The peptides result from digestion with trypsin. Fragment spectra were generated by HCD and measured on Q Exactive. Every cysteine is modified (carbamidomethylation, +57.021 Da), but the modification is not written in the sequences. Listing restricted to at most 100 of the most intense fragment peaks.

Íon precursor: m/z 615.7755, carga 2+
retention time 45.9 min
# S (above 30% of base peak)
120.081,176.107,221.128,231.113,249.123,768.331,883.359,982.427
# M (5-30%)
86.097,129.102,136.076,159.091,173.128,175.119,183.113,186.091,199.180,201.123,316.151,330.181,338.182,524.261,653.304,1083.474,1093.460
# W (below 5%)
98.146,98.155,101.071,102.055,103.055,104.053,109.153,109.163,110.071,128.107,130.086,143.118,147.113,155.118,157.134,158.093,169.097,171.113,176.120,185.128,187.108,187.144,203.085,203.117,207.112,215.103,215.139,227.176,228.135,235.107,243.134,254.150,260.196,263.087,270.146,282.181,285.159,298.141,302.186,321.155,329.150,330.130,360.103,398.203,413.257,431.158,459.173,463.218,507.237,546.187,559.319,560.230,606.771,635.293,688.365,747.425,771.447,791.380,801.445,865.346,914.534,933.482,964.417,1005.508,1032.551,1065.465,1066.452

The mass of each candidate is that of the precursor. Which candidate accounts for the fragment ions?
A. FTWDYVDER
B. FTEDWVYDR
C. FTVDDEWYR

Answer: C, FTVDDEWYR.

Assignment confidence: 99%
Peak identities:
120.08  imm F
221.13  a2
982.43  y7
883.36  y6
249.12  b2
231.11  b2-H2O
768.33  y5
653.30  y4
173.13  internal-TV-CO
1083.47  y8
524.26  y3
175.12  y1
201.12  internal-TV
330.18  b3-H2O
338.18  y2
136.08  imm Y
159.09  imm W
183.11  internal-TV-H2O
316.15  internal-TVD
321.16  y2-NH3
215.10  internal-VD
298.14  internal-TVD-H2O
507.24  y3-NH3
187.11  internal-VD-CO
330.13  internal-VDD
606.77  precursor-H2O++
459.17  internal-VDDE
158.09  y1-NH3
1065.47  y8-H2O
635.29  y4-H2O
360.10  internal-DDE
865.35  y6-H2O
964.42  y7-H2O
463.22  b4
176.12  y1 13C
102.06  imm E
546.19  internal-DDEW
1066.45  y8-NH3
431.16  internal-DEW
560.23  b5-H2O